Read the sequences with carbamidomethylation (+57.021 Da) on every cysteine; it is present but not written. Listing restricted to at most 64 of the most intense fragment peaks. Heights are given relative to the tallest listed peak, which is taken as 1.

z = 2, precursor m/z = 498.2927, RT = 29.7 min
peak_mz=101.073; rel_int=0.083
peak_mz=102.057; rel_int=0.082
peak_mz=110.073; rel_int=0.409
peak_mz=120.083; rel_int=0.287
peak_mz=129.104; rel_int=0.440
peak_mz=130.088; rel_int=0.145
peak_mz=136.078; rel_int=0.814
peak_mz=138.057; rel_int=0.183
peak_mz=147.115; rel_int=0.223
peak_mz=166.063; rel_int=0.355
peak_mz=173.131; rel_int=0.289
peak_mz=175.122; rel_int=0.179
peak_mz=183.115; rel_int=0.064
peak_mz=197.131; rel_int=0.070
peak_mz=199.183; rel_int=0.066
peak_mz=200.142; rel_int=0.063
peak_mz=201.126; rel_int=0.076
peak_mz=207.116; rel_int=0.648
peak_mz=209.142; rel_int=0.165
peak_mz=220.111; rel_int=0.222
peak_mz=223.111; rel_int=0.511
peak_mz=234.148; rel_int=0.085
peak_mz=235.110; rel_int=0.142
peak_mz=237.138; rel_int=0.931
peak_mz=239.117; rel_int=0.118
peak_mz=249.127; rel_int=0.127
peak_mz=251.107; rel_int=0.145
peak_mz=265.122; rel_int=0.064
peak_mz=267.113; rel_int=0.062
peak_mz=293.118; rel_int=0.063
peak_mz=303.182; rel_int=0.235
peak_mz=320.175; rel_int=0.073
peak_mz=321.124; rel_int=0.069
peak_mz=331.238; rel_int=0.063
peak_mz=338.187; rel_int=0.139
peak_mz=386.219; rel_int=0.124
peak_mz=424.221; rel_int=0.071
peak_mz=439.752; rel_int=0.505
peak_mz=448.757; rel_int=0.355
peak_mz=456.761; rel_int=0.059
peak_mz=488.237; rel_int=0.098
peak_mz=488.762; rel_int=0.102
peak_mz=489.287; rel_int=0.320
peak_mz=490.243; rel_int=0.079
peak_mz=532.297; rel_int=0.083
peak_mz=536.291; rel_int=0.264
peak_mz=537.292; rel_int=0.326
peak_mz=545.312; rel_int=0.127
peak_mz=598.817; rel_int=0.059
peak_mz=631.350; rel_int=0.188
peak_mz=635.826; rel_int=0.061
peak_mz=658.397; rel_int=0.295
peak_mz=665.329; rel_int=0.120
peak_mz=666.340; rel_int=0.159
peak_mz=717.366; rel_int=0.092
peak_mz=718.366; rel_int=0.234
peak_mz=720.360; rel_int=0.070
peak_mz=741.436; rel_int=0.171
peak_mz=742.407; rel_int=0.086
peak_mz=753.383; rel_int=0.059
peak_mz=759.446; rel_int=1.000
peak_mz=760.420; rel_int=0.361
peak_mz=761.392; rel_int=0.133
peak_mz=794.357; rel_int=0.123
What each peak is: 175.12 [y(1)], 303.18 [y(2)], 545.31 [y(4)], 658.40 [y(5)], 759.45 [y(6)], 448.76 [y(7)(2+)], 237.14 [b(2)], 338.19 [b(3)], 741.44 [y(6)-H2O], 439.75 [y(7)-H2O(2+)], 320.18 [b(3)-H2O], 209.14 [a(2)], 489.29 [precursor-H2O(2+)], 101.07 [imm Q], 102.06 [imm E], 110.07 [imm H]
Best match: VHTLIEQR (confident, 99%)
Molecular formula: C43H74N14O13
Theoretical neutral mass: 994.5560 Da
Precursor mass error: +14.9 ppm
Backbone bonds with an ion: 6 of 7
Protein match: TetR/AcrR family transcriptional regulator (RAK27_08980, A0AAW9JU46)
Observed mass: 994.571 Da
Order taken from the database: I5-E6

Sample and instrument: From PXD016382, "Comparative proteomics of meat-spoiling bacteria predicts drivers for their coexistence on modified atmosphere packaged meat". Sample details: material: bacterial cells; medium: meat simulation medium; time: exponential growth phase. The digest was prepared with trypsin. The peptide ions were fragmented by HCD; the mass spectrometer was Q Exactive HF-X.